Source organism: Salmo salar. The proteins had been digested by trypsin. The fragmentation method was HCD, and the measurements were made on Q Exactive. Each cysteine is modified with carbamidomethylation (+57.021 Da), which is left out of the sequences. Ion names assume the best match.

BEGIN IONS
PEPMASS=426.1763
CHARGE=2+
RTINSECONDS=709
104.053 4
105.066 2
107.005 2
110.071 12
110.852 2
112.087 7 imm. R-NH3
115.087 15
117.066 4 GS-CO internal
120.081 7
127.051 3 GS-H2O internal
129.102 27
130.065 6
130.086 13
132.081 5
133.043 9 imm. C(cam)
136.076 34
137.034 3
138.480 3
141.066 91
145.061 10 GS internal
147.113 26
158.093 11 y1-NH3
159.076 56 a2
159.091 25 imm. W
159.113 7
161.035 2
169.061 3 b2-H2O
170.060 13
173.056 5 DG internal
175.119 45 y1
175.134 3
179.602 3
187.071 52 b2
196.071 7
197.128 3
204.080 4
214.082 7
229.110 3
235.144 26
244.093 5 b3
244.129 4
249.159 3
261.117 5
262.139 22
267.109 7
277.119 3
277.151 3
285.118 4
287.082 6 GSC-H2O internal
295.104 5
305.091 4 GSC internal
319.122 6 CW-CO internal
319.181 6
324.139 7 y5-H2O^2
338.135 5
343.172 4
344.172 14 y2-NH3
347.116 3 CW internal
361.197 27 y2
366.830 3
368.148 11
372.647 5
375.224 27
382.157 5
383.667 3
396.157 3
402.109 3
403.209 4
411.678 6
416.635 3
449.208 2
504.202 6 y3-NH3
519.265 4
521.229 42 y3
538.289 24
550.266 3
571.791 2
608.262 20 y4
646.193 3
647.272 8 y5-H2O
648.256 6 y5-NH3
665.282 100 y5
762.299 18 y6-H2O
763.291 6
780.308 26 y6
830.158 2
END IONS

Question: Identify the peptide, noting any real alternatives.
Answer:
#1 ADGSCWR: 99%

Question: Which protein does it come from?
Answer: Lipocalin (LOC106590529, A0A1S3QB59), residues 78 to 84; the same sequence is also encoded elsewhere (other genes: 1).

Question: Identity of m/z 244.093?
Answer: Identity of m/z 244.093: b3 - the first 3 residues (ADG), charge 1+.

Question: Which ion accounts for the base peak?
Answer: The ion y5 accounts for m/z 665.282: the last 5 residues (GSCWR), charge 1+.

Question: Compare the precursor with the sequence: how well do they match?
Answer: The calculated m/z comes out at 426.1769, for an error of -1.3 ppm.